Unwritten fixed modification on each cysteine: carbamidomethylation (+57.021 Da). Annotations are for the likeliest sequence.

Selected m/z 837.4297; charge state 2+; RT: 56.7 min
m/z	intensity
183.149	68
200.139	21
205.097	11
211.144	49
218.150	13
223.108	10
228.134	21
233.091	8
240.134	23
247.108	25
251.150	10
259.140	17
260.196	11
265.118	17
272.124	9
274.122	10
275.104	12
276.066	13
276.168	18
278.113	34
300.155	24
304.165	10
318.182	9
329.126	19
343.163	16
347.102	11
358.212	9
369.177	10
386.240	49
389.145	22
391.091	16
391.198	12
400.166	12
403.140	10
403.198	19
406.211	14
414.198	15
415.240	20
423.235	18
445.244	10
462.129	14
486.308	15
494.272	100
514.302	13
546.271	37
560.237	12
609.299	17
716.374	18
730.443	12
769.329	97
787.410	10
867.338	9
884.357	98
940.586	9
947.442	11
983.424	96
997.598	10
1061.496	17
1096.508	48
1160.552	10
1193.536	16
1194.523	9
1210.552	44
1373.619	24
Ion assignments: y2 +AK (218.150), y4 +PA (386.240), y5 +C (546.271), y7 +GI (716.374), y8 +A (787.410), y9 +C (947.442), y10 +N (1061.496), y11 +V (1160.552), b2 +PL (211.144), b3 +F (358.212), b5 +GV (514.302), y2-H2O (200.139), a2 (183.149), a5 (486.308), int(PAA) (240.134), int(FGV) (304.165), int(LFG) (318.182), int(CPA) (329.126), int(CPAA) (400.166), int(NCAG) (403.140)
Sequence: PLFGVVNCAGICPAAK (very high, 99%)
Modified residues: only the fixed ones
Molecular formula: C74H120N20O20S2
Precursor mass error: +1.2 ppm
Matched intensity: 29%
Cleavages seen: 10 of 15
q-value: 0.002
Taxon: Leishmania mexicana
Measured neutral mass: 1672.845 Da

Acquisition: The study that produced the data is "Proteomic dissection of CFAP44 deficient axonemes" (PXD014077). This sample is of Leishmania mexicana MHOM/GT/2001/U1103 origin. Recorded for this sample: strain: MHOM/GT/2001/U1103 Cas9 T7; material: flagellar skeletons (axonemes) of promastigotes; genotype: parental (Cas9 T7); extract: detergent- and salt-insoluble flagellar skeleton fraction. Peptides were produced with trypsin as the protease. Note that the data were acquired on Q Exactive with HCD fragmentation.